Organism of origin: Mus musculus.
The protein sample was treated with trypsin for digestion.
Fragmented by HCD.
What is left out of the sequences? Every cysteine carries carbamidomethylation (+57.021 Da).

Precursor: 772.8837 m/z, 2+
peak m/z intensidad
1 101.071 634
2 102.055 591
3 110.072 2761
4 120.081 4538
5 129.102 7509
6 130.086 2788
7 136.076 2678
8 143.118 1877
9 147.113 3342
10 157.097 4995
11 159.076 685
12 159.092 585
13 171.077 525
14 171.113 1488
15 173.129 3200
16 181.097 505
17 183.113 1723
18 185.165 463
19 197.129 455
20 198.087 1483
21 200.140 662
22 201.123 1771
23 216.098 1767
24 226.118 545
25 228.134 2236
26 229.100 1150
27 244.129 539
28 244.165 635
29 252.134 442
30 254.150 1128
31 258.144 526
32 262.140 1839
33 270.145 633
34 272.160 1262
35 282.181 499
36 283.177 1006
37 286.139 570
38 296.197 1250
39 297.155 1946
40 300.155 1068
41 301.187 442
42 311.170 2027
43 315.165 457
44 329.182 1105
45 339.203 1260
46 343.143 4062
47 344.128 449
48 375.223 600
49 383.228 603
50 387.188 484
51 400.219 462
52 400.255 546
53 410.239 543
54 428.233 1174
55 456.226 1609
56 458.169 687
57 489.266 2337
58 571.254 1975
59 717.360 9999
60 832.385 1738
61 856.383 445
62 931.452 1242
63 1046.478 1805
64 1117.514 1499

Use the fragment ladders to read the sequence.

From precursor m/z 772.8837 and charge 2+, the neutral mass comes to 1543.753 Da.

The y series is read from the C-terminus and starts from water plus a proton (19.018):
y1 147.113: +128.095 = K
y2 262.140: +115.027 = D
y3 375.223: +113.083 = L/I
y4 489.266: +114.043 = N
y6 717.360: +228.094 = possibly D + L/I, or E + V, or M + P, or N + N
y7 832.385: +115.025 = D
y8 931.452: +99.067 = V
y9 1046.478: +115.026 = D
y10 1117.514: +71.036 = A
The whole peptide (MH+) lies 427.25 above the last y ion, matching residues left unassigned

b series, read from the N-terminus, beginning at a proton (1.007):
b ion 157.097: +156.090 = possibly R, or G + V
b ion 228.134: +71.037 = A
b ion 315.165: +87.031 = S

Given the precursor mass, the b ion at 315.165 and the y ion at 1117.514 break bonds that are 113.09 apart: L/I

Combined: (156.090 Da)ASLADVD(228.094 Da)NLDK. These steps give only the mass of each gap. Each L may be isoleucine.

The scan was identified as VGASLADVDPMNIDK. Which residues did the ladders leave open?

156.090 = VG (calculated 156.090)
228.094 = PM (calculated 228.093)
The peptide's calculated mass is 1543.755 Da.

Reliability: almost certain
Annotation: 129.102 a2, 130.086 y1-NH3, 147.113 y1, 157.097 b2, 159.076 internal-AS, 173.129 internal-SL-CO, 183.113 internal-SL-H2O, 198.087 internal-GAS-H2O, 200.140 a3, 201.123 internal-SL, 216.098 internal-GAS, 228.134 b3, 229.100 internal-PM, 244.129 y2-H2O, 254.150 internal-ASL-H2O, 262.140 y2, 272.160 internal-ASL, 286.139 internal-ADV, 297.155 b4-H2O, 300.155 internal-LAD, 315.165 b4, 329.182 internal-GASL, 343.143 internal-PMN, 344.128 internal-DPM, 375.223 y3, 387.188 internal-SLAD, 410.239 b5-H2O, 456.226 internal-PMNI, 458.169 internal-DPMN, 489.266 y4, 571.254 internal-PMNID, 717.360 y6, 832.385 y7, 931.452 y8, 1046.478 y9, 1117.514 y10